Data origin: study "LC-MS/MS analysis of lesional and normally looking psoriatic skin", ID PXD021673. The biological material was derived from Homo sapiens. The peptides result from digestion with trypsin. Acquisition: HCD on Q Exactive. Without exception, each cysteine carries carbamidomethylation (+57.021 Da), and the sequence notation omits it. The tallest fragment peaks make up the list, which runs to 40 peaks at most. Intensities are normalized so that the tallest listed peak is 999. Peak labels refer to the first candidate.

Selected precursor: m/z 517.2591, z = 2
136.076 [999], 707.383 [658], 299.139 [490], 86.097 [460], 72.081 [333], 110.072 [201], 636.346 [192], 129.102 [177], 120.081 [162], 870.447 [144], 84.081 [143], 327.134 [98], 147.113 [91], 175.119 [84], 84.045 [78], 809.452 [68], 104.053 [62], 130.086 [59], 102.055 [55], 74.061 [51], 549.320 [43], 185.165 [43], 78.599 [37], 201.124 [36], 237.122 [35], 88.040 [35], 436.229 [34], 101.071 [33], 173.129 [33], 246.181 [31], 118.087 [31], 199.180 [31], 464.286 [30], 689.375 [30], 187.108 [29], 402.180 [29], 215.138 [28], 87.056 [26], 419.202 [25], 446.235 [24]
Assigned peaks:
175.119 y1 +R
436.229 y3 +NF
636.346 y5 +SL
707.383 y6 +A
870.447 y7 +Y
327.134 b2 +YY
419.202 y3-NH3
689.375 y6-H2O
299.139 a2
173.129 int(SL-CO)
201.124 int(SL)
86.097 immonium L/I
87.056 immonium N
120.081 immonium F
136.076 immonium Y
Plausible peptides:
- YYASLNFR: confident
Elemental formula: C49H68N12O13
Theoretical neutral mass: 1032.5029 Da
Precursor mass error: +0.7 ppm
Cleavages seen: 5 of 7
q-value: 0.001
Source protein: Fatty acid synthase (FASN, P49327)
Neutral mass: 1032.504 Da
Cleavage: one end was not made by the enzyme